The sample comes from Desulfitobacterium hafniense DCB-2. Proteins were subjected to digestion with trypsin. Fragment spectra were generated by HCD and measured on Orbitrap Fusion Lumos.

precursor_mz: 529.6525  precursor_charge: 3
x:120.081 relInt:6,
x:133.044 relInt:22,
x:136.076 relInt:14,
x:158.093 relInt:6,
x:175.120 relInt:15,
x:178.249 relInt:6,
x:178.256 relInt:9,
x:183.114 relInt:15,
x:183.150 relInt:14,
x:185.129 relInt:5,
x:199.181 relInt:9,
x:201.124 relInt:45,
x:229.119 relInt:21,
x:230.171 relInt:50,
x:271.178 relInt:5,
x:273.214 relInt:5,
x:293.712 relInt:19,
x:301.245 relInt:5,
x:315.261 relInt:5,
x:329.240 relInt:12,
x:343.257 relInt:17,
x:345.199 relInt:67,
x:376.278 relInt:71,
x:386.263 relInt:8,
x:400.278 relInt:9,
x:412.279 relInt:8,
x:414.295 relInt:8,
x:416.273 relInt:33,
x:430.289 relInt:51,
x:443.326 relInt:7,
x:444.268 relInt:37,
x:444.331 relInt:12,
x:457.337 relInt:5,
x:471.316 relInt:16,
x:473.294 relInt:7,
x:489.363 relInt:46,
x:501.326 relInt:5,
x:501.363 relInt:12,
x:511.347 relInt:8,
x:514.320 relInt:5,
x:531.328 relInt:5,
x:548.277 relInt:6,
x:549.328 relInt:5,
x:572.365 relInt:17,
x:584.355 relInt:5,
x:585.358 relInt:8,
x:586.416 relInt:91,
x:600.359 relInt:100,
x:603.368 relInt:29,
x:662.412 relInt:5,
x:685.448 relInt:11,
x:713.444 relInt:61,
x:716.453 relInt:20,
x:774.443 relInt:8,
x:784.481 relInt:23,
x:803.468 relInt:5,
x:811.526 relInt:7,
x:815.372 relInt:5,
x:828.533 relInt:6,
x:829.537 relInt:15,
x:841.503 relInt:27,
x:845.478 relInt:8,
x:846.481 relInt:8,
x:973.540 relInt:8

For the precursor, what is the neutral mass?
1585.936 Da, obtained as 3 × (m/z − 1.00728).

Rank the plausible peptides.
1. [+229.1629]-LGAELAGC[+57.0215]PLK[+229.1629] - 0.99

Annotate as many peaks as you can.
133.044: imm(C(cam))
185.129: internal-LA
230.171: tag ion
293.712: y3 2+
315.261: a1
343.257: b1
376.278: y1
400.278: b2
471.316: b3
489.363: y2
572.365: a4
586.416: y3
600.359: b4
685.448: a5
713.444: b5
784.481: b6
803.468: y5
841.503: b7

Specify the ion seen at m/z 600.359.
m/z: 600.359 | Ion: b4 | Description: the first 4 residues (LGAE), charge 1+

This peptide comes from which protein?
Polyprenyl synthetase (Dhaf_3364, B8G2N2), residues 170 to 180.

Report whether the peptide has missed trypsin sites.
None were missed.